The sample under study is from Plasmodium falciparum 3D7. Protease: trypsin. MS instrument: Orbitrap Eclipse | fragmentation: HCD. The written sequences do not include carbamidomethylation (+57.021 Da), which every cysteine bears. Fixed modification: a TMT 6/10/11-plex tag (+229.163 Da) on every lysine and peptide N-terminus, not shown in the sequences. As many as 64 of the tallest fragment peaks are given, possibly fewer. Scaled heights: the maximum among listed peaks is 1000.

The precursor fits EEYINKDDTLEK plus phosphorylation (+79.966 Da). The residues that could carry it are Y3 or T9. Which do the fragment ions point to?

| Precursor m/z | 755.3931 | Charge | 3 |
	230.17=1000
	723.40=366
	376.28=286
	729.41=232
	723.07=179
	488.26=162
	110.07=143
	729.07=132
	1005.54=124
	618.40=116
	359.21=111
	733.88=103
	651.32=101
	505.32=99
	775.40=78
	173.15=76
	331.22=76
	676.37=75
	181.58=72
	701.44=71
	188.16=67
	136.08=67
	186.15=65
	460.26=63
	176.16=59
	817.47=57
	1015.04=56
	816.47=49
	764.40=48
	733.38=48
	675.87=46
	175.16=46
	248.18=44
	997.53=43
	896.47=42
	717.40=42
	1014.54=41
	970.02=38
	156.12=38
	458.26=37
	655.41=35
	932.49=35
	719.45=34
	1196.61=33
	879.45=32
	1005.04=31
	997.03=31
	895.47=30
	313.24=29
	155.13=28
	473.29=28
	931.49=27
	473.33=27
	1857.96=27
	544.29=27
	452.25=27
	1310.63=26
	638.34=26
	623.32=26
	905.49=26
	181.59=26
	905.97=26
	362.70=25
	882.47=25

Site: T9. Peptide: EEYINKDDT[Phospho]LEK. What is seen for b3 at 651.32, b8++ at 733.38 and b4 at 764.40 fits T9 and does not fit Y3.

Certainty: very high, 99%
Peaks accounted for: 376.28 -> y1 | 505.32 -> y2 | 618.40 -> y3 | 359.21 -> b1 | 488.26 -> b2 | 651.32 -> b3 | 764.40 -> b4 | 675.87 -> b7++ | 733.38 -> b8++ | 701.44 -> y4-H3PO4 | 816.47 -> y5-H3PO4 | 931.49 -> y6-H3PO4 | 331.22 -> a1 | 460.26 -> a2 | 623.32 -> a3 | 136.08 -> immonium Y | 230.17 -> tag ion | 676.37 -> b7++ iso1